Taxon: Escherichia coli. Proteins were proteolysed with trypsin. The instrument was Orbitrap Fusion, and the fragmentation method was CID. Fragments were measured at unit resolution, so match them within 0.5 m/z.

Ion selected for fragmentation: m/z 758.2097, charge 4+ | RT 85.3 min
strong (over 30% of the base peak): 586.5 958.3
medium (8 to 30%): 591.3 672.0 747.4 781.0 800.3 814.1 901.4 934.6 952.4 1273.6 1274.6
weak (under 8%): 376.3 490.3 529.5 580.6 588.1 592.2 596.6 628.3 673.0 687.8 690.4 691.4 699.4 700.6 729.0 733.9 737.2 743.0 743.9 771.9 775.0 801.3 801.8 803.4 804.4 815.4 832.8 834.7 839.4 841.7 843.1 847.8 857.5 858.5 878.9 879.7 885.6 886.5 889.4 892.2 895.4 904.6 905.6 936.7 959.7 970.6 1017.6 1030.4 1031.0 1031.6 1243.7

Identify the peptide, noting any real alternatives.
[TMT6plex]-VTVVATGIGMDK[TMT6plex]RPEITLVTNK[TMT6plex]
Est. probability: 99%

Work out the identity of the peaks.
y11 3+ at 586.5 | y21 3+ at 901.4 | b19 3+ at 814.1 | b11 at 1273.6 | b6 at 800.3 | b18 3+ at 781.0 | b15 3+ at 672.0 | b11 13C at 1274.6 | y3 at 591.3 | y4 at 690.4 | b4 at 628.3 | b8 at 970.6 | y3 13C at 592.2 | y1 at 376.3 | b7 at 857.5 | y6 at 904.6 | y2 at 490.3 | y5 at 803.4 | b5 at 699.4 | y7 at 1017.6 | y4 13C at 691.4 | b7-H2O at 839.4 | b6 13C at 801.3 | y9 at 1243.7